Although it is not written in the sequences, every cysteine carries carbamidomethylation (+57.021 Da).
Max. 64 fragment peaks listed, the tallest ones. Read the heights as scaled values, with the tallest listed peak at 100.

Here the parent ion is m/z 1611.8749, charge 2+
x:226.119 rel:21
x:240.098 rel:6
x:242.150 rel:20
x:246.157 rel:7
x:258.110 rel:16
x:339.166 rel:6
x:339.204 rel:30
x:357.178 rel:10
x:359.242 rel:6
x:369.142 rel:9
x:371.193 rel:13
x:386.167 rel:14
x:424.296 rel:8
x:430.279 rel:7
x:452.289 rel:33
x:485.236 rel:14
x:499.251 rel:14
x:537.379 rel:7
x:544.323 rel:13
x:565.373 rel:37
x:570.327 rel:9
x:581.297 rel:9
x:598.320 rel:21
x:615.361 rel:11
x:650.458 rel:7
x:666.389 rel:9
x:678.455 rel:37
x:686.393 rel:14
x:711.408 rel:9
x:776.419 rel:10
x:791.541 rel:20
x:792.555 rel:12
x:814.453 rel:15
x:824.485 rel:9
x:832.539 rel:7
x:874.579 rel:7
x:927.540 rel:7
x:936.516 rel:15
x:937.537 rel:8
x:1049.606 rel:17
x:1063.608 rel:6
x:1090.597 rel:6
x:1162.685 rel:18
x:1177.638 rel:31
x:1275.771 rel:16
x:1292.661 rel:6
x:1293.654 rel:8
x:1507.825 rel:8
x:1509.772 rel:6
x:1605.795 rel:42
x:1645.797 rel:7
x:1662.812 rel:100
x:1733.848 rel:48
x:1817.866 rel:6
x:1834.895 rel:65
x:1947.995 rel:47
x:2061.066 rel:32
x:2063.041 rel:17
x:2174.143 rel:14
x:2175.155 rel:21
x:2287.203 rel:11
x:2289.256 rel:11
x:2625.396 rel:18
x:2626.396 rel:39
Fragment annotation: y2+ (246.157), y3+ (359.242), y4+ (430.279), y5+ (544.323), y6+ (615.361), y7+ (686.393), y8+ (814.453), y9+ (927.540), y10+ (1090.597), y11+ (1177.638), y12+ (1292.661), y15+ (1605.795), y16+ (1662.812), y17+ (1733.848), y18+ (1834.895), y19+ (1947.995), y20+ (2061.066), y21+ (2174.143), b2+ (242.150), b3+ (371.193), b4+ (499.251), b5+ (598.320), b8+ (936.516), b9+ (1049.606), b10+ (1162.685), b11+ (1275.771), y16-NH3+ (1645.797), y18-NH3+ (1817.866), b5-NH3+ (581.297), a5+ (570.327), int(PQ) (226.119), int(QE-H2O) (240.098), int(QE) (258.110), int(EQV-H2O) (339.166), int(PQL) (339.204), int(EQV) (357.178), int(QEQ) (386.167), int(PQLL) (452.289), int(QEQV) (485.236), int(PQLLL) (565.373), int(PQLLLL) (678.455), y12+ 13C (1293.654), y21+ 13C (2175.155)
Leading candidate: IQEQVPQLLLLLTAGPSEDSYLQAANALAR
Probability correct: 99%
Could also be: nothing close
Modified residues: none
Chemical formula: C143H236N38O46
Monoisotopic mass: 3221.7296 Da
Precursor mass error: +1.8 ppm
Intensity explained: 79%
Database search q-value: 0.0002
Precursor neutral mass: 3221.735 Da
Order not shown by the fragments: I1-Q2, P6-L8, P16-E18, A29-R30

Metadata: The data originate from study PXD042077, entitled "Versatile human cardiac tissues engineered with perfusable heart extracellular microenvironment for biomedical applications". The sample originates from Sus scrofa domesticus. Decellularized porcine heart extracellular matrix (HEM) hydrogel, used as a scaffold for engineered human cardiac tissues, was profiled by bottom-up proteomics. The design tests reproducibility across production batches from one donor (A#1–A#3) and across different donor hearts (A, B, C). Recorded for this sample: material: decellularized heart extracellular matrix hydrogel. Proteins were proteolysed with trypsin. These are HCD spectra acquired on Q Exactive HF.